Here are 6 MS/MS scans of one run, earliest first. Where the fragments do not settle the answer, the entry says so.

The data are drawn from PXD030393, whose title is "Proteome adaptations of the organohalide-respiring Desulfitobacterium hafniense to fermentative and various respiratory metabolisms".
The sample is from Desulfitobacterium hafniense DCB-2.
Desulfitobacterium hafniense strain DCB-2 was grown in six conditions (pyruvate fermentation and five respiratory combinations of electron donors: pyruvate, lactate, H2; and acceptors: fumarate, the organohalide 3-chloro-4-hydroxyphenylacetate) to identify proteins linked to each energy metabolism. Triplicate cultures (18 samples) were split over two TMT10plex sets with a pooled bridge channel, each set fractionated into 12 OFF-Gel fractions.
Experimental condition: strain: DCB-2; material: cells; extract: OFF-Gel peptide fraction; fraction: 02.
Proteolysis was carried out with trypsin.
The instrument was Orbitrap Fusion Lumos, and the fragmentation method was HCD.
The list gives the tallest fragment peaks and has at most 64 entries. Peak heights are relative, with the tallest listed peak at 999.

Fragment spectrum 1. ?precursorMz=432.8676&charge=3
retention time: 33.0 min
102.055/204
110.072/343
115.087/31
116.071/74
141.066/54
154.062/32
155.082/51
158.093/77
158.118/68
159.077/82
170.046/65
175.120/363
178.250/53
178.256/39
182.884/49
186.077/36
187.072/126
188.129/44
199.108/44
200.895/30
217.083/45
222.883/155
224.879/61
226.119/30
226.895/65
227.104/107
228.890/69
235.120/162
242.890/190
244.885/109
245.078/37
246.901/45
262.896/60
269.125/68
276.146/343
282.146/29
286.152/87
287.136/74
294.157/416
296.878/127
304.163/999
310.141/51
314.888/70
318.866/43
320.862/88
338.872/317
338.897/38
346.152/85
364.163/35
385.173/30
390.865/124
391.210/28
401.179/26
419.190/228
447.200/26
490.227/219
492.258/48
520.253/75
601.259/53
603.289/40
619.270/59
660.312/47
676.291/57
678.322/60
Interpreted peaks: y1 +R = 175.120, y2 +E = 304.163, y3 +D = 419.190, y4 +A = 490.227, y5 +E = 619.270, y5^2+ = 310.141, y6 +G = 676.291, b3 +GVH = 294.157, b4 +P = 391.210, b5 +E = 520.253, b7 +TG = 678.322, y1-NH3 = 158.093, y2-H2O = 286.152, y2-NH3 = 287.136, y3-H2O = 401.179, y5-H2O = 601.259, b3-H2O = 276.146, b6-H2O = 603.289, b7-H2O = 660.312, a5 = 492.258, internal-TG-H2O = 141.066, internal-TG = 159.077, internal-GE = 187.072, internal-PE-CO = 199.108, internal-DE-CO = 217.083, internal-PE = 227.104, internal-HP = 235.120, internal-DE = 245.078, internal-HPE-H2O = 346.152, internal-HPE = 364.163, internal-PETG = 385.173, E immonium = 102.055, H immonium = 110.072
Best hit: GVHPETGEADER (99%)
Chemical formula: C52H81N17O22
Protein match: Elongation factor G (fusA, B8G1W3)
Measured neutral mass: 1295.581 Da

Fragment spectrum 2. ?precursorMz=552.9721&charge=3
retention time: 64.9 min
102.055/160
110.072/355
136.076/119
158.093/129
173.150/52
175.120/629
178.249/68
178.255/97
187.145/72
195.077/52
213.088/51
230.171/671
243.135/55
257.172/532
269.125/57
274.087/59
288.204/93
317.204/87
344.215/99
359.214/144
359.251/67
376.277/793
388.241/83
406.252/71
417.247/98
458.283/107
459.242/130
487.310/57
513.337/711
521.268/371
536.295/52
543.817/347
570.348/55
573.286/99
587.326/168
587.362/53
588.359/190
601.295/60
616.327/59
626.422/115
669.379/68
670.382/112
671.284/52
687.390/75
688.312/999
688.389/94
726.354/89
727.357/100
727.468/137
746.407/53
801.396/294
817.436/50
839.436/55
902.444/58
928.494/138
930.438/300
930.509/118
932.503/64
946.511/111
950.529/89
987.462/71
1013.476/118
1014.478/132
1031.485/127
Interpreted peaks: y1 +K[TMT6plex] = 376.277, y2 +H = 513.337, y2^2+ = 257.172, y3 +I = 626.422, y4 +T = 727.468, b1 +[TMT6plex]-N = 344.215, b2 +D = 459.242, b3 +N = 573.286, b4 +D = 688.312, b5 +L = 801.396, b6 +E = 930.438, b7 +T = 1031.485, y1-NH3 = 359.251, b4-NH3 = 671.284, b7-H2O = 1013.476, a6 = 902.444, internal-LE = 243.135, E immonium = 102.055, H immonium = 110.072, cleaved tag = 230.171, b7-H2O isotope = 1014.478
Best hit: [TMT6plex]-NDNDLETIHK[TMT6plex] (99%)
Chemical formula: C65[13C]8H119N17[15N]2O24
Protein match: Putative cell wall binding repeat 2-containing protein (Dhaf_4506, B8FWK9)
Measured neutral mass: 1655.894 Da

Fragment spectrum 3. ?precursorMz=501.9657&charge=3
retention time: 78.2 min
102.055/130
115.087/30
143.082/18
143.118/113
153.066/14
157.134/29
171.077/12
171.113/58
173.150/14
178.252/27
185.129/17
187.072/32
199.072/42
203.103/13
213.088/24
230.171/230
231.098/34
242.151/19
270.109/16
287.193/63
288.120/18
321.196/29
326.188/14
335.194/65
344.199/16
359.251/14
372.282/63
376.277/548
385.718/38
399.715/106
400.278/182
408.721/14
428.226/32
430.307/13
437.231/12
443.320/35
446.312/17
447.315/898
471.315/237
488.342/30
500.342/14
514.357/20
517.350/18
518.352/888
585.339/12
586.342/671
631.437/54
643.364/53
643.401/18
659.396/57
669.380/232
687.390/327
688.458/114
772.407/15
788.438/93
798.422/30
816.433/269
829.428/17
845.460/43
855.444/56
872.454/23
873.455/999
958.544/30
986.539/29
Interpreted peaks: y1 +K[TMT6plex] = 376.277, y2 +A = 447.315, y3 +A = 518.352, y4 +L = 631.437, y5 +G = 688.458, b1 +[TMT6plex]-G = 287.193, b2 +L = 400.278, b3 +A = 471.315, b4 +N[Deamidated] = 586.342, b5 +T = 687.390, b6 +E = 816.433, b7 +G = 873.455, b8 +L = 986.539, y1-NH3 = 359.251, y3-H2O = 500.342, b5-H2O = 669.380, b6-H2O = 798.422, b7-H2O = 855.444, a2 = 372.282, a3 = 443.320, a5 = 659.396, a6 = 788.438, a7 = 845.460, a8 = 958.544, internal-AA-CO = 115.087, internal-AA = 143.082, internal-GL-CO = 143.118, internal-LA-CO = 157.134, internal-GL = 171.113, internal-LA = 185.129, internal-AN[Deamidated] = 187.072, internal-TE-CO = 203.103, internal-TE-H2O = 213.088, internal-TE = 231.098, internal-GLA = 242.151, internal-AN[Deamidated]T-H2O = 270.109, internal-AN[Deamidated]T = 288.120, E immonium = 102.055, cleaved tag = 230.171
Best hit: [TMT6plex]-GLAN[Deamidated]TEGLAAK[TMT6plex] (99%)
Chemical formula: C60[13C]8H116N14[15N]2O21
Protein match: Uncharacterized protein (Dhaf_3720, B8FRH6)
Measured neutral mass: 1502.875 Da

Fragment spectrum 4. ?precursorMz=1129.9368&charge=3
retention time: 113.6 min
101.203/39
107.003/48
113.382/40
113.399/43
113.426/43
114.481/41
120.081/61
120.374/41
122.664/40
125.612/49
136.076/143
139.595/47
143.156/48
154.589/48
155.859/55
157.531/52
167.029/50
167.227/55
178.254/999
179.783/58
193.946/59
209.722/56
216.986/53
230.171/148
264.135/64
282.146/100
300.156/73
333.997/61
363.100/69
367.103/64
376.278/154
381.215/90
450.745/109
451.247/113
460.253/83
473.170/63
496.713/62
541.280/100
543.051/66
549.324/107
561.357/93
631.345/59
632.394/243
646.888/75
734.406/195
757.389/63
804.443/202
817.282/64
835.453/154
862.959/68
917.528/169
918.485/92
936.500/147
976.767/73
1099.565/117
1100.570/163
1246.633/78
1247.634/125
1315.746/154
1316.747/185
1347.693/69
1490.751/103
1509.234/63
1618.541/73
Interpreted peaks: y1 +K[TMT6plex] = 376.278, y3 +NA = 561.357, y4 +A = 632.394, y6 +GD = 804.443, y7 +I = 917.528, y11 = 1315.746, b3 +[TMT6plex]-TFA = 549.324, b5 +GQ = 734.406, b6 +T = 835.453, b7 +T = 936.500, b8 +Y = 1099.565, b9 +F = 1246.633, b10 +T = 1347.693, b7-H2O = 918.485, internal-EGI-H2O = 282.146, internal-EGI = 300.156, F immonium = 120.081, Y immonium = 136.076, cleaved tag = 230.171, y11 isotope = 1316.747
Best hit: [TMT6plex]-TFAGQTTYFTAANEGIGLPTTVIGDANAK[TMT6plex] (90%)
Chemical formula: C146[13C]8H241N35[15N]2O48
Protein match: Basic membrane lipoprotein (Dhaf_2259, B8FSS9)
Measured neutral mass: 3386.789 Da

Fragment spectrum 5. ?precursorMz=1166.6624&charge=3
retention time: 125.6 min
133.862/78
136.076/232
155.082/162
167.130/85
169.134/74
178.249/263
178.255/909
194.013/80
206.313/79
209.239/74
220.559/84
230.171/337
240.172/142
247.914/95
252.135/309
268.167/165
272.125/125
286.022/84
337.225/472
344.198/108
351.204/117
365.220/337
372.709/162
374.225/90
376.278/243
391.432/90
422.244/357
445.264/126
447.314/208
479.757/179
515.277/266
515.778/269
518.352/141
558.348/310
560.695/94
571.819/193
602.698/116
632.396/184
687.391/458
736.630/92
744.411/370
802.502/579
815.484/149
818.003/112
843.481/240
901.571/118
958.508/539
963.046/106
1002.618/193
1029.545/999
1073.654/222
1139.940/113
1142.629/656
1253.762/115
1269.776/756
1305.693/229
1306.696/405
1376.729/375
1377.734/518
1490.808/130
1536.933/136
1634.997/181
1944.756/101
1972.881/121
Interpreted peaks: y1 +K[TMT6plex] = 376.278, y2 +A = 447.314, y3 +A = 518.352, y4 +N = 632.396, y6 +GI = 802.502, y7 +V = 901.571, y8 +T = 1002.618, y9 +A = 1073.654, y11 +PV = 1269.776, y14 +PGI = 1536.933, b2 +[TMT6plex]-SG = 374.225, b3 +A = 445.264, b4 +L = 558.348, b5 +E = 687.391, b6 +G = 744.411, b7 +V = 843.481, b8 +D = 958.508, b9 +A = 1029.545, b10 +L = 1142.629, b11 +Y = 1305.693, b12 +A = 1376.729, a7 = 815.484, internal-PG = 155.082, internal-PPG = 252.135, internal-PGI = 268.167, internal-GVD = 272.125, internal-PPGI = 365.220, Y immonium = 136.076, cleaved tag = 230.171, b11 isotope = 1306.696, b12 isotope = 1377.734
Best hit: [TMT6plex]-SGALEGVDALYAIVQM[Oxidation]PPGIPVATVGINAAK[TMT6plex] as its M+1 isotope (65%); [TMT6plex]-SGALEGVDALYAIVQMPP[Oxidation]GIPVATVGINAAK[TMT6plex] as its M+1 isotope (20%); [TMT6plex]-SGALEGVDALYAIVQMP[Oxidation]PGIPVATVGINAAK[TMT6plex] as its M+1 isotope (15%)
Protein match: N5-carboxyaminoimidazole ribonucleotide mutase (purE, B8FNZ9)
Measured neutral mass: 3496.965 Da (M+1 peak)

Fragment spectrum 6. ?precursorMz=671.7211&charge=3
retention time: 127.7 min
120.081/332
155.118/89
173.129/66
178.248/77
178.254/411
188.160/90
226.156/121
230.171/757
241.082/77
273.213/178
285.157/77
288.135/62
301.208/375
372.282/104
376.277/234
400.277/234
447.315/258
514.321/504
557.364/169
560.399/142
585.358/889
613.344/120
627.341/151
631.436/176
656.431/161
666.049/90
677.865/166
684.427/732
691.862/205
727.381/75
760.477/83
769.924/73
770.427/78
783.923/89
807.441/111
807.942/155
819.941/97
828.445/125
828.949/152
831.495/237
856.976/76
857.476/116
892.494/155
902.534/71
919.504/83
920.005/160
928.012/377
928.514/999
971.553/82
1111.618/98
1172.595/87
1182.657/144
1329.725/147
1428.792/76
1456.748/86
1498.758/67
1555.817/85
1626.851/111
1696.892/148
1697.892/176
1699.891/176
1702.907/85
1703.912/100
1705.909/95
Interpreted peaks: y1 +K[TMT6plex] = 376.277, y2 +A = 447.315, y3 +L = 560.399, y4 +A = 631.436, y5 +E = 760.477, y8 +SIE[Cation:Na] = 1111.618, y9 +A = 1182.657, y10 +F = 1329.725, y11 +V = 1428.792, y13^2+ +NA = 807.441, y14^2+ +V = 856.976, b1 +[TMT6plex]-A = 301.208, b2 +V = 400.277, b3 +N = 514.321, b4 +A = 585.358, b5 +V = 684.427, b6 +F = 831.495, b7 +A = 902.534, b8-H2O = 971.553, a1 = 273.213, a2 = 372.282, a4 = 557.364, a5 = 656.431, precursor-NH3^3+ = 666.049, internal-VNA = 285.157, F immonium = 120.081, cleaved tag = 230.171, y13^2+ isotope = 807.942, y14^2+ isotope = 857.476
Best hit: [TMT6plex]-AVNAVFASIEEALAK[TMT6plex] plus a sodium ion in place of a proton (+21.982 Da), site not determined (90%)
Protein match: Histone family protein DNA-binding protein (Dhaf_0135, B8FZC1)
Measured neutral mass: 2012.141 Da